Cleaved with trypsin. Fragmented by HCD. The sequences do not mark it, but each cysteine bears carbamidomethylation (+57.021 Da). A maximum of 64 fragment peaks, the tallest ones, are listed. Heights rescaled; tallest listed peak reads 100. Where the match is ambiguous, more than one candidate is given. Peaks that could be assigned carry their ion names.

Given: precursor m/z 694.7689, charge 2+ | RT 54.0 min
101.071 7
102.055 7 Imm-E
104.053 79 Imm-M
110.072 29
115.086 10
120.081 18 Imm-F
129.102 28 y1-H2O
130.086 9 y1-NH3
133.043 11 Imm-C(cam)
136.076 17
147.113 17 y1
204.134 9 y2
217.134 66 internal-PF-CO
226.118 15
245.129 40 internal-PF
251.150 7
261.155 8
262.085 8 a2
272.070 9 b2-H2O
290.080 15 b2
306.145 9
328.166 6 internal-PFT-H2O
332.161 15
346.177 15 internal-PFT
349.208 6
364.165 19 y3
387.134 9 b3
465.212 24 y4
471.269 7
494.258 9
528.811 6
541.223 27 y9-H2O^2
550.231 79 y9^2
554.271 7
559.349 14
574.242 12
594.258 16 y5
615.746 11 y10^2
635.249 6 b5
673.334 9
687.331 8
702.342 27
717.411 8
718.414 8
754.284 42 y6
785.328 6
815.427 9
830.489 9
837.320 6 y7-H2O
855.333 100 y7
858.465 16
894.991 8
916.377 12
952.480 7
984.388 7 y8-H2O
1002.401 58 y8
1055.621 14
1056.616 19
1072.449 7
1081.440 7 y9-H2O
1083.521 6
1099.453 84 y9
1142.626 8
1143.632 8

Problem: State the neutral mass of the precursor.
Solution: Neutral mass = 2 × (m/z − 1.00728) = 1387.523 Da.

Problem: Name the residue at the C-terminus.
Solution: Lysine (K)

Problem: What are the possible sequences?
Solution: [Carbamyl]-DMPFTCETCGK - secure